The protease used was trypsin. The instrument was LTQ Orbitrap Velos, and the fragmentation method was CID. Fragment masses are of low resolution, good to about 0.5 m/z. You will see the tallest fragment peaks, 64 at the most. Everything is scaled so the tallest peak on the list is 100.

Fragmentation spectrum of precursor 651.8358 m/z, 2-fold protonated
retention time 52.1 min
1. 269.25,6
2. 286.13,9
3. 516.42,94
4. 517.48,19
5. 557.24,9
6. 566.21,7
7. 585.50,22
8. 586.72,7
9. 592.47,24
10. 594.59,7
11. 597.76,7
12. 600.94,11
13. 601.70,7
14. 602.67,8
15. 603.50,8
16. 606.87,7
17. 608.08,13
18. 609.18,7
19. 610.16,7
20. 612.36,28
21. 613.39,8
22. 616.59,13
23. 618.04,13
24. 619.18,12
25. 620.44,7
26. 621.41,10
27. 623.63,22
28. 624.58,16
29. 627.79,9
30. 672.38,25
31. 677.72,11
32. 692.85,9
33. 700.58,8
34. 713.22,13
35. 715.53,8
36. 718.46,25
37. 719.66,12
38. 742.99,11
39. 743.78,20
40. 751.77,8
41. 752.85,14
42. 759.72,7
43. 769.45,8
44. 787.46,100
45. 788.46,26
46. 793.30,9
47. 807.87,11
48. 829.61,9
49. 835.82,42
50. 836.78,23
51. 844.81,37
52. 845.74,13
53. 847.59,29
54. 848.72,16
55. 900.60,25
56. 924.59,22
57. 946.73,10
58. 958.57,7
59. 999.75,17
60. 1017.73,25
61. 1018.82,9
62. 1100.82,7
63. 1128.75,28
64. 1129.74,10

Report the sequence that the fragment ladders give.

Since the precursor at m/z 651.8358 has charge 2+, its neutral mass is 1301.657 Da.

Beginning at water plus a proton (19.018), read the y ions from the C-terminus:
y? 516.42: +497.40 = an unread stretch
y? 718.46: +202.04 = a gap consistent with A + M, or C + V, or D + S, or T + T
y? 847.59: +129.13 = E
y? 946.73: +99.14 = V
y? 1017.73: +71.00 = A
Delta (MH+ - last y): 284.93 = a gap consistent with E + R, or V + W

The b ladder begins at 1.007 (a proton) and is read from the N-terminus:
b? 585.50: +584.49 = an unread stretch
b? 672.38: +86.88 = S
b? 787.46: +115.08 = D
b? 900.60: +113.14 = L/I
b? 999.75: +99.15 = V
b? 1128.75: +129.00 = E
Last b ion to MH+ minus water: 155.90 = R

So far the sequence reads <284.93>AVESDLVER, with masses in place of the unread parts. Mass does not tell L from I, so L stands for either.

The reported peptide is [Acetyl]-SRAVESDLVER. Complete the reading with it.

284.93 Da is [Acetyl]-SR, whose residues add up to 285.144.
Total: 1301.658 Da calculated, 1301.657 Da from the precursor.

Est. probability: 0.99
Matched peaks:
y4 516.42
y6 718.46
y7 847.59
y8 946.73
y9 1017.73
b5 585.50
b6 672.38
b7 787.46
b8 900.60
b9 999.75
b10 1128.75
y6-H2O 700.58
b2-NH3 269.25
b7-H2O 769.45
y4 M+1 517.48
y6 M+1 719.66
b7 M+1 788.46
y7 M+1 848.72
y9 M+1 1018.82
b10 M+1 1129.74